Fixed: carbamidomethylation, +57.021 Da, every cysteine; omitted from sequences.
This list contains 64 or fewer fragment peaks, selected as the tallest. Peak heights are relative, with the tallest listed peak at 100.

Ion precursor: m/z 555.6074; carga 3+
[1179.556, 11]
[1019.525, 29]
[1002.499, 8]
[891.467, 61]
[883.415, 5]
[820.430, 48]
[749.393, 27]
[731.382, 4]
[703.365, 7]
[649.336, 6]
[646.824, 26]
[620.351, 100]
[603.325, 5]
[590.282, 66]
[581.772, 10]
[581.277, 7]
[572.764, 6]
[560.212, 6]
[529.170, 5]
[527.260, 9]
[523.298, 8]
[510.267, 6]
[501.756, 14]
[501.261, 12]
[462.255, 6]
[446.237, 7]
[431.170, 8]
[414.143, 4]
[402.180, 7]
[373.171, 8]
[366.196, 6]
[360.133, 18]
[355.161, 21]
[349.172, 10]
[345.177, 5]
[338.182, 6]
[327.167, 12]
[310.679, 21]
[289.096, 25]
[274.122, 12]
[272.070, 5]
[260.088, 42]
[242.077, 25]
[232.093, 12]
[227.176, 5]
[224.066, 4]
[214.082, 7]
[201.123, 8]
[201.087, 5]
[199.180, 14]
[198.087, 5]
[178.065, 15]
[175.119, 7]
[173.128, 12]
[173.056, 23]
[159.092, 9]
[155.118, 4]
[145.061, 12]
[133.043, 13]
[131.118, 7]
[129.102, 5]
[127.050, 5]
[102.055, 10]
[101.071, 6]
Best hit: DGSLICQAAEPGKYR
Reliability: almost certain
PTMs: only the fixed ones; Precursor mass error: +0.9 ppm; Intensity explained: 86%; Bonds covered: 12 of 14; Protein's organism: Homo sapiens; Order not fixed by the main ion series: D1-G2, G12-K13
Peak assignments: imm Q (101.071), imm E (102.055), imm C(cam) (133.043), a2 (145.061), b2 (173.056), int. SL-CO (173.128), y1 (175.119), int. LI-CO (199.180), int. AE (201.087), int. SL (201.123), int. LI (227.176), a3 (232.093), b3-H2O (242.077), b3 (260.088), int. IC (274.122), int. CQ (289.096), y5^2 (310.679), y2 (338.182), a4 (345.177), b4-H2O (355.161), int. CQA (360.133), y6-H2O^2 (366.196), b4 (373.171), int. ICQ (402.180), int. CQAA (431.170), y8^2 (446.237), y9-H2O^2 (501.261), y9-NH3^2 (501.756), y9^2 (510.267), y4 (523.298), y10-H2O^2 (581.277), y10-NH3^2 (581.772), y10^2 (590.282), y5-NH3 (603.325), y5 (620.351), y11^2 (646.824), y12^2 (703.365), y6-H2O (731.382), y6 (749.393), y7 (820.430), y8 (891.467), y9-NH3 (1002.499), y9 (1019.525), y10 (1179.556)
Looks chimeric with: M(+15.99)HEDINEEWISDK (3+), giving y3 (349.172), b3 (414.143), y4 (462.255), b4 (529.170)

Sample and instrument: The sample is from Homo sapiens. The sample: material: right atrium biopsy; clinical group: mitral valve regurgitation; fraction: 7. The protease here was trypsin. Mass spectrometer Q Exactive, fragmentation HCD.